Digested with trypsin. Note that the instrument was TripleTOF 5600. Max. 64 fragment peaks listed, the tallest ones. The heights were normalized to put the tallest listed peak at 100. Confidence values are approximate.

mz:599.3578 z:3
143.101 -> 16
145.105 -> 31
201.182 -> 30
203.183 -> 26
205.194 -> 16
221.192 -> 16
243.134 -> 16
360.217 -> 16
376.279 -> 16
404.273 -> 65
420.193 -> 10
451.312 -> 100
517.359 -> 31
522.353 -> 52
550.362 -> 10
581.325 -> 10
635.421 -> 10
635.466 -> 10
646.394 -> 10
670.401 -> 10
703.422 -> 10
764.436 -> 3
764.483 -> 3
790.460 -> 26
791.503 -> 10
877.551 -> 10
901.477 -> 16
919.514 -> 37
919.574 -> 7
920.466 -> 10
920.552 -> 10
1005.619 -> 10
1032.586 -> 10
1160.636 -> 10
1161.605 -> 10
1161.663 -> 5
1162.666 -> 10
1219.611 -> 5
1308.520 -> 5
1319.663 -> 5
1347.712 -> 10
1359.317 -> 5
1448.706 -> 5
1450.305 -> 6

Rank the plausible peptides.
1. (+304.21)-VLEGSELELAK(+304.21), probability 0.99

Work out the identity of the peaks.
* 243.134 = internal LE
* 376.279 = a1
* 404.273 = b1
* 451.312 = y1
* 517.359 = b2
* 522.353 = y2
* 646.394 = b3
* 703.422 = b4
* 764.483 = y4
* 790.460 = b5
* 877.551 = y5
* 901.477 = b6-H2O
* 919.514 = b6
* 1032.586 = b7
* 1161.605 = b8

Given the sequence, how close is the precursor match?
Against the calculated m/z of 599.3590, the error is -2.0 ppm.